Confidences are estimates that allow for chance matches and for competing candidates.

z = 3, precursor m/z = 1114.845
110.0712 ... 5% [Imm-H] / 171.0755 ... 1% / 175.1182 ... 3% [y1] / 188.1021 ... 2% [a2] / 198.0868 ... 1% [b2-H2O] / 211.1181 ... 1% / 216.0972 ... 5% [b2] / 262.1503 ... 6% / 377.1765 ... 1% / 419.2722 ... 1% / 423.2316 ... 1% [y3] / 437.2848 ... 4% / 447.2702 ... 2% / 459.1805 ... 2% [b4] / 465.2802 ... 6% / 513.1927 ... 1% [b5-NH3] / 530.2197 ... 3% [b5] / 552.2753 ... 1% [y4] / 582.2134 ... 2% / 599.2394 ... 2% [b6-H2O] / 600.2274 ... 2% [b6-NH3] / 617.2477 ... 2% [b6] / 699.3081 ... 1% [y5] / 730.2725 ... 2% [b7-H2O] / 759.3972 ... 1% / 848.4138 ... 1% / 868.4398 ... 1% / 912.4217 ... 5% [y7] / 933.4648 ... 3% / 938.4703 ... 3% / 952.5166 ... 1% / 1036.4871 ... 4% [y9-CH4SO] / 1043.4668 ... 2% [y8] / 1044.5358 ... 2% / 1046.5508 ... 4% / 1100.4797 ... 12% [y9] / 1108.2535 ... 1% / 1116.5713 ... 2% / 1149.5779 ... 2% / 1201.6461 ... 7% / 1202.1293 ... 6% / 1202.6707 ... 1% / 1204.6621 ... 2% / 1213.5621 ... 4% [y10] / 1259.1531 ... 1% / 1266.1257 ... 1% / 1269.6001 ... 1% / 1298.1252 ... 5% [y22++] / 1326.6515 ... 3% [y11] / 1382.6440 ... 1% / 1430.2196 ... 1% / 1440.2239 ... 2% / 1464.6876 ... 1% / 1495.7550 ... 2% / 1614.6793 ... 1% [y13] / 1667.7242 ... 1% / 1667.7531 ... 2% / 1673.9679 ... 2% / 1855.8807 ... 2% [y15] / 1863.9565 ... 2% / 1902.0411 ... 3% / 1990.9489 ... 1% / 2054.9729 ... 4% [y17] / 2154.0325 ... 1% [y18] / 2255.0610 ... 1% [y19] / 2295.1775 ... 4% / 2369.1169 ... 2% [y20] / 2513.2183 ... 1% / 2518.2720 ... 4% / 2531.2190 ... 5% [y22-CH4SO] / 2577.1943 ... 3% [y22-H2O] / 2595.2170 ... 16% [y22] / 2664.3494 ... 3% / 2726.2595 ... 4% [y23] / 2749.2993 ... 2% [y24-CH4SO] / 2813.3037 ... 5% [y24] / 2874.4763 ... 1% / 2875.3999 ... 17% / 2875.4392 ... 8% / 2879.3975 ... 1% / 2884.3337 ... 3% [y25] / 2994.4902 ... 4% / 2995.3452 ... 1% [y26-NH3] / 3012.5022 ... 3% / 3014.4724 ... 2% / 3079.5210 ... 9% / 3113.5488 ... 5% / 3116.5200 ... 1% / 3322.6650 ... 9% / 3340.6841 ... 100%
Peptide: NTDQASMPENTVAQKLC[Trioxidation]HLLGMNVM[Oxidation]EFTR
Probability correct: 0.85
Alternative assignments: other, 0.15
Modifications: trioxidation on C17 and oxidation on M25
Formula: C137H224N40O49S4
Intensity explained: 31%
Protein: Myosin-10 (MYH10, P35580)
Species: Homo sapiens
Observed mass: 3341.513 Da
Order not shown by the fragments: N1-T2, D3-Q4, P8-E9, A13-Q14, K15-L16, C17-H18, N23-V24, F27-T28

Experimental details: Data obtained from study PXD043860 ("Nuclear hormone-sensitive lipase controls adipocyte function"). Origin (species): Homo sapiens. The protease used was trypsin. Instrument: Q Exactive. Where isotope peaks gave a fragment's charge, it was converted to its singly charged m/z.